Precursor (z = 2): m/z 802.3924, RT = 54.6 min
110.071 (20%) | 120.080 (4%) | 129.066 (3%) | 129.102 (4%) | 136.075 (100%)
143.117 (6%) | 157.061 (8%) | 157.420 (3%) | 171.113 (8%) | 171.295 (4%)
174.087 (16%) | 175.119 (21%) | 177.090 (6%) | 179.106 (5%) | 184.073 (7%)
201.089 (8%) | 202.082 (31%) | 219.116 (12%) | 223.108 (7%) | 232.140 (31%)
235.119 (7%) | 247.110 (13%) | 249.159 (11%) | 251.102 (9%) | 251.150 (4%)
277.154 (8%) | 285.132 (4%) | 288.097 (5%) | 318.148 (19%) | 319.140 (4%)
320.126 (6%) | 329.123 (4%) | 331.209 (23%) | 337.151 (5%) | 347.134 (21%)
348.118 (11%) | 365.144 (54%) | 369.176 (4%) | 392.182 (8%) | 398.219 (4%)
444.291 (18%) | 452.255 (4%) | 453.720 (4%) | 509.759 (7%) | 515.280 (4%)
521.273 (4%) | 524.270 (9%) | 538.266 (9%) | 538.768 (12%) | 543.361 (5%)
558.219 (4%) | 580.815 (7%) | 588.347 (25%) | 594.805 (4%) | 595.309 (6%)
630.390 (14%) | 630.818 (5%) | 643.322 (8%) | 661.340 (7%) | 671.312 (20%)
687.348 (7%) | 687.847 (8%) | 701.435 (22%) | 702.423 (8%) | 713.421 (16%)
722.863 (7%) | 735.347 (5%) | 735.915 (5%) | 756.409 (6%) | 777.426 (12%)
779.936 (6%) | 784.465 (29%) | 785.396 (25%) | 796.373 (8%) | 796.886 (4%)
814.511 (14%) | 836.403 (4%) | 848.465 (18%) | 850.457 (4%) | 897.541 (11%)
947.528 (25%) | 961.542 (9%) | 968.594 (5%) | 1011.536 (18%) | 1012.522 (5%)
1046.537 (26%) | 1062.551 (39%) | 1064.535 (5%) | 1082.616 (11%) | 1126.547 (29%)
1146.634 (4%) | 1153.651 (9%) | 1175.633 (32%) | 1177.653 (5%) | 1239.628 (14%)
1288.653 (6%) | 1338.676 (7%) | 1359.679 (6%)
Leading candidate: NSYLDYAM(ox)SVIVGR (confident, 99%)
PTMs: oxidation on M8 | Cleavages seen: 12 of 13 | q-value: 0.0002
Fragment assignments: 136.075 is imm Y, 365.144 is b3, 1062.551 is y10-CH4SO, 1175.633 is y11-CH4SO, 202.082 is b2, 232.140 is y2, 784.465 is y8-CH4SO, 1126.547 is y10, 947.528 is y9-CH4SO, 331.209 is y3, 175.119 is y1, 347.134 is b3-H2O, 848.465 is y8, 444.291 is y4, 1011.536 is y9, 174.087 is a2, 1239.628 is y11, 630.390 is y6, 777.426 is y7, 348.118 is b3-NH3, 392.182 is YLD internal, 184.073 is b2-H2O, 543.361 is y5, 337.151 is a3

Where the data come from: enzyme=trypsin. The spectra come from Q Exactive, and fragmentation was by HCD.